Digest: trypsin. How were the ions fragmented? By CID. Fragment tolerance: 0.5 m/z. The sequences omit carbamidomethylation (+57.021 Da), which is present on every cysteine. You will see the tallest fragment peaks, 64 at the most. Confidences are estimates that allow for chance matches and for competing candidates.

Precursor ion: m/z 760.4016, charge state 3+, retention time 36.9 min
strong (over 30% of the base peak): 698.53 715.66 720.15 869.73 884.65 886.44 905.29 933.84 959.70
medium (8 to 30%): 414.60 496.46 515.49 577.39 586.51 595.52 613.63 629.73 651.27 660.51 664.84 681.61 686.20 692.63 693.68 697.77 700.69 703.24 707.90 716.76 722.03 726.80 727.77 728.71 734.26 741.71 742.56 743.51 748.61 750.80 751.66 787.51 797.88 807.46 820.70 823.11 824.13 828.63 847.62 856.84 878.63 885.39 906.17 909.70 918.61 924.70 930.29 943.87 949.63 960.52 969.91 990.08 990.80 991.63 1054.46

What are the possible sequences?
TAGALKGTFASSDEDIEAVLKR
Assignment confidence: 99%
Not ruled out: none close

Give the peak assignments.
y4 at 515.49; y5 at 586.51; y6 at 715.66; y7 at 828.63; y12(2+) at 681.61; y16(2+) at 869.73; y17(2+) at 933.84; y18(2+) at 990.08; b10 at 918.61; b17(2+) or b9 at 847.62; y6 13C at 716.76